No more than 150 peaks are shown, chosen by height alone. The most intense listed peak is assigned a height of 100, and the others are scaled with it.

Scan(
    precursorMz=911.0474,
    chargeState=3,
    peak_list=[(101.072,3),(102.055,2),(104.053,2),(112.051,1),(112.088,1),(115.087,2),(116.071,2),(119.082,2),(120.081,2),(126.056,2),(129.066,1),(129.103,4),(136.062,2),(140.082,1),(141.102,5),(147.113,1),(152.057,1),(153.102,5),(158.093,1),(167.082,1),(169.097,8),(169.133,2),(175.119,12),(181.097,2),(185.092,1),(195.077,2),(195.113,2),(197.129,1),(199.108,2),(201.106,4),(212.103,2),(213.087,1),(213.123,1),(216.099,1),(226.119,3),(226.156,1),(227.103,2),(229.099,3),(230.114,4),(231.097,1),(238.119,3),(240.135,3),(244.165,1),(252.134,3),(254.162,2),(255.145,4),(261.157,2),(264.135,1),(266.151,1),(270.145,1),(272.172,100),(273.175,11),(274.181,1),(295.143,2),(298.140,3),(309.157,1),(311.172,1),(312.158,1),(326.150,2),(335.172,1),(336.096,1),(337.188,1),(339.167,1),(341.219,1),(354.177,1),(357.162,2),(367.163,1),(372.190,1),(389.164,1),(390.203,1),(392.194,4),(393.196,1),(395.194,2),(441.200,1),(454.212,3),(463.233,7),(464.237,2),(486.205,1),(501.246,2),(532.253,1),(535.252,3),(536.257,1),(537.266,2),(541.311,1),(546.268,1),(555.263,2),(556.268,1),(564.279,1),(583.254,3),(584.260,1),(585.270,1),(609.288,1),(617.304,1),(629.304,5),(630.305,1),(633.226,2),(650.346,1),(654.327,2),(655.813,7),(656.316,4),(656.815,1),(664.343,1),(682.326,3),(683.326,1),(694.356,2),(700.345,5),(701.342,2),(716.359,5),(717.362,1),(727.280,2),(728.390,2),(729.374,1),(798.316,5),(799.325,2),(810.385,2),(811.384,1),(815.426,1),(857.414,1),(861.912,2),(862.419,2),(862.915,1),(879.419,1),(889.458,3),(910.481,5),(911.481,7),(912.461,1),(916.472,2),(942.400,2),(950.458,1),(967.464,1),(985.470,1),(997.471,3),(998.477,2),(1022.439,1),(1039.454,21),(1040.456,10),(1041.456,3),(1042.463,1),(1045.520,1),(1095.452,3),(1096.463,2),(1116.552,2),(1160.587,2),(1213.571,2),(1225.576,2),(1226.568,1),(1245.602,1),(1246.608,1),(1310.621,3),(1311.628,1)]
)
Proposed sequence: APPS[Phospho]QPGT[Phospho]PAEPMPPMQEVQGGDPR (0.99)
Modifications: phosphorylation on S4 and phosphorylation on T8 | Chemical formula: C109H173N31O43P2S2 | Intensity explained: 55% | Bonds covered: 10 of 24 | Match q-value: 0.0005 | Neutral mass: 2730.120 Da
Labelled peaks: 101.072 imm. Q; 102.055 imm. E; 104.053 imm. M; 112.088 imm. R-NH3; 141.102 a2; 158.093 y1-NH3; 169.097 b2; 175.119 y1; 185.092 internal DP-CO; 195.113 internal PP; 199.108 internal EP-CO; 201.106 internal PM-CO; 213.087 internal DP; 226.119 internal QP; 227.103 internal EP; 229.099 internal PM; 254.162 y2-H2O; 255.145 y2-NH3; 266.151 b3; 272.172 y2; 273.175 y2 M+1; 274.181 y2 M+2; 298.140 internal PAE; 335.172 b4-H3PO4; 336.096 internal PGT[Phospho]; 357.162 internal PMQ; 395.194 internal PAEP; 454.212 internal PPMQ; 463.233 b5-H3PO4; 464.237 b5-H3PO4 M+1; 486.205 internal PMQE; 501.246 y5; 583.254 internal PPMQE; 584.260 internal PPMQE M+1; 585.270 internal PMQEV; 617.304 b7-H3PO4; 629.304 y6; 630.305 y6 M+1; 633.226 internal PGT[Phospho]PAE; 655.813 y12 2+; 656.316 y12 2+ M+1; 656.815 y12 2+ M+2; 682.326 internal PPMQEV; 683.326 internal PPMQEV M+1; 798.316 b8-H3PO4; 799.325 b8-H3PO4 M+1; 857.414 y8; 967.464 y9-H2O; 985.470 y9; 1095.452 b11-H3PO4; 1096.463 b11-H3PO4 M+1; 1213.571 y11; 1310.621 y12; 1311.628 y12 M+1

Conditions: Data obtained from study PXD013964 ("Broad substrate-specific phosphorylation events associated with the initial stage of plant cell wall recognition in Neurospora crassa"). Sample source (organism): Neurospora crassa. Digest: trypsin. Measurements were performed with Q Exactive as the instrument.